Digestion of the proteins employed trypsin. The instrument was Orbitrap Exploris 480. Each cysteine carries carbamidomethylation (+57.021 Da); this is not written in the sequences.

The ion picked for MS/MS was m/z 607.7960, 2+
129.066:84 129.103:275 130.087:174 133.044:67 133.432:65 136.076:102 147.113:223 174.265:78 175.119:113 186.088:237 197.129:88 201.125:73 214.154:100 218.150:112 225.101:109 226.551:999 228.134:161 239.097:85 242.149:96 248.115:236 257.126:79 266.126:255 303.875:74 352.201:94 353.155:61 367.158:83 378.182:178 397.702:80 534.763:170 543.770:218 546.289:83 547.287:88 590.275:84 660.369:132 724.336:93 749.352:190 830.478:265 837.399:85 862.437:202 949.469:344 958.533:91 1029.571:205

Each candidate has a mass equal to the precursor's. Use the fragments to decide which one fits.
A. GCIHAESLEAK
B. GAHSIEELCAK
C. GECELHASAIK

B (GAHSIEELCAK).

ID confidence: confident, 99%
Fragment assignments: 129.066 -> b2; 129.103 -> y1-18; 130.087 -> y1-17; 133.044 -> imm C(cam); 147.113 -> y1; 201.125 -> y2-17; 218.150 -> y2; 225.101 -> int HS; 248.115 -> b3-18; 266.126 -> b3; 353.155 -> b4; 378.182 -> y3; 534.763 -> y9-18^2+; 543.770 -> y9^2+; 724.336 -> b7; 749.352 -> y6; 862.437 -> y7; 949.469 -> y8